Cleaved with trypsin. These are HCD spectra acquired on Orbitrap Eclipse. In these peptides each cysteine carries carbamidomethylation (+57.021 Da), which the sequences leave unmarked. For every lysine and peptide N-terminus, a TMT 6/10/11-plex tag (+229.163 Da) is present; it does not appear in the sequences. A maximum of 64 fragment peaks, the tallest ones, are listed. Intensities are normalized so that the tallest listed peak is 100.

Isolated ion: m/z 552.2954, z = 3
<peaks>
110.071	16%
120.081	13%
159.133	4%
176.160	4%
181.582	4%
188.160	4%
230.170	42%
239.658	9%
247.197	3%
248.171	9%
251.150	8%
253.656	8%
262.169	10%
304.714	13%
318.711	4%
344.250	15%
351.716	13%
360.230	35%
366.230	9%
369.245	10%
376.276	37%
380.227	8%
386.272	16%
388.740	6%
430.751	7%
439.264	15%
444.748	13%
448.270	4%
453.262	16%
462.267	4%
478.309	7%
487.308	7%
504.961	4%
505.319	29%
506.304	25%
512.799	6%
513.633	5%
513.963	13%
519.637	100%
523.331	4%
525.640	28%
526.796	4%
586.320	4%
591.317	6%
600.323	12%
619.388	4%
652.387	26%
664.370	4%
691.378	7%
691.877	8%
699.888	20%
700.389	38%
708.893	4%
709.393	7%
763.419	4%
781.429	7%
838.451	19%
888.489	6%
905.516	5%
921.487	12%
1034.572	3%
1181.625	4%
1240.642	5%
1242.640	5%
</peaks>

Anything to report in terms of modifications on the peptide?
Yes, record phosphorylation on T4.

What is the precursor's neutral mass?
A neutral mass of 1653.864 Da follows from (m/z − 1.00728) × 3.

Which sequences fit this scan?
{"RHLT(ph)GEFEK": "confident"}

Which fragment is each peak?
y1 376.276, y2 505.319, y3 652.387, y4 781.429, y5 838.451, b1 386.272, b2 523.331, b2 2+ 262.169, b3 2+ 318.711, y2-H2O 487.308, y4-H2O 763.419, y6-H3PO4 921.487, y7-H3PO4 1034.572, y8-H3PO4 2+ 586.320, b2-NH3 506.304, b2-NH3 2+ 253.656, b3-NH3 619.388, b4-H3PO4 2+ 360.230, b5-H3PO4 2+ 388.740, b6-H3PO4 905.516, b6-H3PO4 2+ 453.262, b7-H3PO4 2+ 526.796, b8-H3PO4 1181.625, b8-H3PO4 2+ 591.317, prec-H3PO4 3+ 519.637, int(HL) 251.150, imm. H 110.071, imm. F 120.081, cleaved tag 230.170

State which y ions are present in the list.
y1, y2, y3, y4 and y5.

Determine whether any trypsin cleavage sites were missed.
1, on the C-terminal side of R1.

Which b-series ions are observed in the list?
b1, b2 and b3.

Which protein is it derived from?
GTP-binding nuclear protein Ran (P38545), residues 28 to 36.